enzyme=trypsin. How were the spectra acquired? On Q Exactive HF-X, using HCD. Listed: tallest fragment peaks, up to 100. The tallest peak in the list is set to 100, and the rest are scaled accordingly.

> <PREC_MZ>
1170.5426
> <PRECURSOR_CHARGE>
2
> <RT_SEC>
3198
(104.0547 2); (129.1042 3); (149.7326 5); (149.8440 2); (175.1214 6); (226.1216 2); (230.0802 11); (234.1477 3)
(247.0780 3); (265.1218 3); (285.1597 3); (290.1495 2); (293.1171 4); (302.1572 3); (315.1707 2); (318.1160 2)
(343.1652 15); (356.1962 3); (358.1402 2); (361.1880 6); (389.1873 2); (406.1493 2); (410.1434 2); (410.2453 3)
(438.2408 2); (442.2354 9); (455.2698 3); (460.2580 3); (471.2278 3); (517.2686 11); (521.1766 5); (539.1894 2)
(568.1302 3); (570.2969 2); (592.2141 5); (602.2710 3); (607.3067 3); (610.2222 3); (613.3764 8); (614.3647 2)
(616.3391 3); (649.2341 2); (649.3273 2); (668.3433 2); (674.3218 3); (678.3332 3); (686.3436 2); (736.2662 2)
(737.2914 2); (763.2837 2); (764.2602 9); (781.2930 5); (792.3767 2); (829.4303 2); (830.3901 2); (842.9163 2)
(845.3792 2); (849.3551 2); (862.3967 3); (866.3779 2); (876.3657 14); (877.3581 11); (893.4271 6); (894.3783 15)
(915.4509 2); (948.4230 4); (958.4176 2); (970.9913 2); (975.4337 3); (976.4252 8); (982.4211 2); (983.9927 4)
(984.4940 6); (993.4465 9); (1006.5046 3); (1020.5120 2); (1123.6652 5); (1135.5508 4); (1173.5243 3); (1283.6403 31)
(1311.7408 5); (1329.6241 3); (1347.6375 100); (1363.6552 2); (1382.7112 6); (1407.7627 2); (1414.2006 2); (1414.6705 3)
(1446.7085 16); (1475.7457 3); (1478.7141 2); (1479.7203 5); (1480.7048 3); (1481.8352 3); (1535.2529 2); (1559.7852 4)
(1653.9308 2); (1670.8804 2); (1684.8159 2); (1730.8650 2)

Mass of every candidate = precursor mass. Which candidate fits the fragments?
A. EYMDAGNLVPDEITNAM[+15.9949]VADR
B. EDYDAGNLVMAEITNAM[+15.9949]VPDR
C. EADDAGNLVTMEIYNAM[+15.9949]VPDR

It is A, EYMDAGNLVPDEITNAM[+15.9949]VADR. For the b and y ions, the match counts are 20 for A, 3 for B and 2 for C.

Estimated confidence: 0.99
Assigned peaks:
- 1347.6375: y12
- 1283.6403: y12-CH4SO
- 1446.7085: y13
- 894.3783: b8
- 876.3657: b8-H2O
- 877.3581: b8-NH3
- 764.2602: b7-NH3
- 993.4465: b9
- 976.4252: b9-NH3
- 361.1880: y3
- 175.1214: y1
- 893.4271: y8
- 1382.7112: y13-CH4SO
- 592.2141: b5-H2O
- 521.1766: b4-H2O
- 781.2930: b7
- 1135.5508: y10
- 293.1171: b2
- 1559.7852: y14
- 975.4337: b9-H2O
- 356.1962: int(AGNL)
- 460.2580: y4
- 1006.5046: y9
- 610.2222: b5
- 674.3218: y12++
- 678.3332: y6
- 265.1218: a2
- 285.1597: int(GNL)
- 1329.6241: y12-H2O
- 247.0780: int(MD)
- 1730.8650: y16
- 792.3767: y7
- 763.2837: b7-H2O
- 104.0547: imm. M
- 539.1894: b4
- 406.1493: b3-H2O
- 358.1402: int(DAGN)
- 866.3779: a8
- 290.1495: y2
- 410.1434: int(YMD)
- 318.1160: int(MDA)
- 389.1873: int(AM[+15.9949]VA)
- 649.2341: b6-H2O
- 829.4303: y8-CH4SO